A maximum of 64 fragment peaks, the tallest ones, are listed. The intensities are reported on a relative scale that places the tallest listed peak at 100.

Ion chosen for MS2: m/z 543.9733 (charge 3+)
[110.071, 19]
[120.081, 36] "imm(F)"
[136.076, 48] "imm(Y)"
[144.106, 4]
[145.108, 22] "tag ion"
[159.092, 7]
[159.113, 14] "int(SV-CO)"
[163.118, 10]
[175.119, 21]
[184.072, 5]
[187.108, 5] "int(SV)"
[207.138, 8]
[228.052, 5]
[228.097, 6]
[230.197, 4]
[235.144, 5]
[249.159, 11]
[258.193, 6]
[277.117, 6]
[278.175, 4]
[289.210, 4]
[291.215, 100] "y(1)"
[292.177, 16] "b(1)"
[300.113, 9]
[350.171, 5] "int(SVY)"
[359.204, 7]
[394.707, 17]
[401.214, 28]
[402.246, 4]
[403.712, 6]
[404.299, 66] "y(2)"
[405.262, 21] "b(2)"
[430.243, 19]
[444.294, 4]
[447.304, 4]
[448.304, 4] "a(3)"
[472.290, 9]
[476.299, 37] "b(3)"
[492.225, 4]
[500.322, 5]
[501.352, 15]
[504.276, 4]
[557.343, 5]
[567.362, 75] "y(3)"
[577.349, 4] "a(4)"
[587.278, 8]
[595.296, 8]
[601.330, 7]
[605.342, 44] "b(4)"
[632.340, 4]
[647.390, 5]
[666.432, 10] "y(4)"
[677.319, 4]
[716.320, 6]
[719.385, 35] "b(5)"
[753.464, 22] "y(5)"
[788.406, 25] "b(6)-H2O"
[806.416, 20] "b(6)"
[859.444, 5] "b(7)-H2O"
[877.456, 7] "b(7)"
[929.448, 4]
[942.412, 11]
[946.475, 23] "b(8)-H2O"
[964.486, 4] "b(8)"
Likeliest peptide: (itraq4)-FLAENSASVYIK(itraq4), 99%
Precursor error: -2.3 ppm | Intensity explained: 67% | Bonds covered: 11 of 11 | Measured neutral mass: 1628.898 Da | Residues whose order the peaks leave open: none

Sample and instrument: Species sampled: Mus musculus. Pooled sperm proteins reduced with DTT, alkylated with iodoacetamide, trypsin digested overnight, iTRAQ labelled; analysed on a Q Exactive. Recorded for this sample: material: sperm; itraq mix: Cmtm4 knockout and wild type. The protein sample was treated with trypsin for digestion. MS used: Q Exactive.